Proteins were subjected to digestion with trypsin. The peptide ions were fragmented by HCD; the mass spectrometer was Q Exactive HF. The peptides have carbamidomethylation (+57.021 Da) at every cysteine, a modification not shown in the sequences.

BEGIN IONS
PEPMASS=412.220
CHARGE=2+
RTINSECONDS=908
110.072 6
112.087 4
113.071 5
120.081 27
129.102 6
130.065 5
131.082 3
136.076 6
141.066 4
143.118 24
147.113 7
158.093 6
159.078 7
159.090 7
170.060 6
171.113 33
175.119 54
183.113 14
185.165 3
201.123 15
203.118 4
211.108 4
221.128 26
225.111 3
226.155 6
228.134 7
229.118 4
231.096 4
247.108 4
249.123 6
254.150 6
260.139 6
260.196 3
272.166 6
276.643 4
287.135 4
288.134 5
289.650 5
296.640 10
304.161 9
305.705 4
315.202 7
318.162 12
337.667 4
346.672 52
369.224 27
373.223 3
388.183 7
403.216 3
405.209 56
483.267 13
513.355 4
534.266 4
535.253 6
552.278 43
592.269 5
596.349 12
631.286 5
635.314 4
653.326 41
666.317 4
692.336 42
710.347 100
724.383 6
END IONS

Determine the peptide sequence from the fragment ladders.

The 2+ precursor ion, m/z 412.220, has neutral mass 822.425 Da.

y series (read from the C-terminus; start 19.018, water plus a proton):
y1 175.119: +156.101 = R
y2 304.161: +129.042 = E
y3 405.209: +101.048 = T
y4 552.278: +147.069 = F
y5 653.326: +101.048 = T
y6 710.347: +57.021 = G
What remains between the final y ion and the whole peptide (MH+)? 113.09 = L/I

With a calculated mass of 822.424 Da, LGTFTER is the matched peptide. Caveat: nothing in these steps tells L from I.

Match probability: 0.99
Assignments: 112.087 [immonium R-NH3] | 120.081 [immonium F] | 143.118 [a2] | 158.093 [y1-NH3] | 171.113 [b2] | 175.119 [y1] | 221.128 [internal TF-CO] | 231.096 [internal TE] | 249.123 [internal TF] | 254.150 [b3-H2O] | 276.643 [y4 2+] | 287.135 [y2-NH3] | 304.161 [y2] | 318.162 [y5-H2O 2+] | 346.672 [y6-H2O 2+] | 388.183 [y3-NH3] | 403.216 [prec-H2O 2+] | 405.209 [y3] | 534.266 [y4-H2O] | 535.253 [y4-NH3] | 552.278 [y4] | 635.314 [y5-H2O] | 653.326 [y5] | 692.336 [y6-H2O] | 710.347 [y6]